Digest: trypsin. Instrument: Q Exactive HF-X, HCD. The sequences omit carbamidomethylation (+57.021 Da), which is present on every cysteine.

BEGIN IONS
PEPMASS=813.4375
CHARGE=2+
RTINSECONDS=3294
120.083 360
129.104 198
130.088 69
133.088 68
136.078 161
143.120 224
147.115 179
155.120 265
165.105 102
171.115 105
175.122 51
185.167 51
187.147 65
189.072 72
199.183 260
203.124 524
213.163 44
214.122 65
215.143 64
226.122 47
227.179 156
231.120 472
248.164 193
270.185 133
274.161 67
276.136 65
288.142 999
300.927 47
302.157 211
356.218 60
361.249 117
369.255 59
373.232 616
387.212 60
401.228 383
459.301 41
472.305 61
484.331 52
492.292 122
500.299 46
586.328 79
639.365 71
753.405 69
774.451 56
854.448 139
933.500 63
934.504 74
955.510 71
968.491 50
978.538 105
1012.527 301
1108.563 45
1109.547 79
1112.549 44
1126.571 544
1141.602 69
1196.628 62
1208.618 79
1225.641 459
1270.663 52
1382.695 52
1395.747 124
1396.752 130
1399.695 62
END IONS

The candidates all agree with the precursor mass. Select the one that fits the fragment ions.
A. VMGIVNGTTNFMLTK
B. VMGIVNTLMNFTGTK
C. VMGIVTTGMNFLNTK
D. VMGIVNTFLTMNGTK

Best fit: A
Matched ions (b and y): 16 for A, 10 for B, 9 for C and 10 for D.

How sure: secure, 99%
Fragment ions:
288.142,b3
373.232,a4
1126.571,y10
203.124,a2
231.120,b2
1225.641,y11
401.228,b4
120.083,immonium F
1012.527,y9
143.120,internal GI-CO
302.157,internal MGI
129.104,y1-H2O
248.164,y2
147.115,y1
854.448,y7
270.185,internal GIV
1396.752,y13 M+1
1395.747,y13
492.292,y4
361.249,y3
171.115,internal GI
1109.547,y10-NH3
1208.618,y11-NH3
189.072,internal MG
955.510,y8
639.365,y5
130.088,y1-NH3
753.405,y6
187.147,internal LT-CO
214.122,internal VN
215.143,internal LT
472.305,a5
185.167,internal IV-CO
500.299,b5
1108.563,y10-H2O
213.163,internal IV
Probably co-isolated: IIEEYGFTVDNVVK, 2+, precursor 813.43. Ions: b2 227.179, y4 459.301, y7 774.451, y9 978.538, y10 1141.602, y12 1399.695